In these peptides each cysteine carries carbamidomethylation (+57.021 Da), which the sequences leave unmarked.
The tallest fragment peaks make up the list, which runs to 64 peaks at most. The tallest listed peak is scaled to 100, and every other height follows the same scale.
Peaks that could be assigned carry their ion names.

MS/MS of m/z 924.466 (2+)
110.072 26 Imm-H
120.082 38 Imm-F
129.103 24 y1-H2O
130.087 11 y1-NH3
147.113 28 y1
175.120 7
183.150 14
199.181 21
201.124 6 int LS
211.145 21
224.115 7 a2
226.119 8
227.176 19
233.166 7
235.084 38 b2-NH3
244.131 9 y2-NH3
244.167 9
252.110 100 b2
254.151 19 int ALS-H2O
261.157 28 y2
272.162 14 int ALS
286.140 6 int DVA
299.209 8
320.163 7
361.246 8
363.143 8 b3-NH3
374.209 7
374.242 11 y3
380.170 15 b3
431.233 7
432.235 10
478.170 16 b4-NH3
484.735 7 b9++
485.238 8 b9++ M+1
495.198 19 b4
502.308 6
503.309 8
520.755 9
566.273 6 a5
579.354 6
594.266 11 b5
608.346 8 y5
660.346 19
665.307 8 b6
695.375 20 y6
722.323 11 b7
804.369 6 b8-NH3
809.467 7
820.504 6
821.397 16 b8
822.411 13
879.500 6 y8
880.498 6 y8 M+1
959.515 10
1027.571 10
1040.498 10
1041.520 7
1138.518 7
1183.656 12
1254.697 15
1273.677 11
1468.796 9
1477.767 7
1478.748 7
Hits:
1. NHQDVAGVFALSSFLNK with an M+1 precursor [probable]
Modified residues: none; Elemental formula: C83H127N23O25; Backbone bonds with an ion: 13 of 16; Neutral mass: 1846.917 Da (M+1 peak); Order taken from the database: N1-H2, A10-L11, S13-F14

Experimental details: Species: Homo sapiens. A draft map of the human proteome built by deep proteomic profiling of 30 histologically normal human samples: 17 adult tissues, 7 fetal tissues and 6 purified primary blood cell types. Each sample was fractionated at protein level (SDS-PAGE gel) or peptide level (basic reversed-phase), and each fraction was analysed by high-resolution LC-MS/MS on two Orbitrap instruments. The sample: clinical group: histologically normal; time: adult; material: heart; extract: basic reversed-phase peptide fractionation; method: basic reversed-phase fractionation, LTQ Orbitrap Velos; fraction: 17. Enzyme: trypsin. Peptides were fragmented with HCD.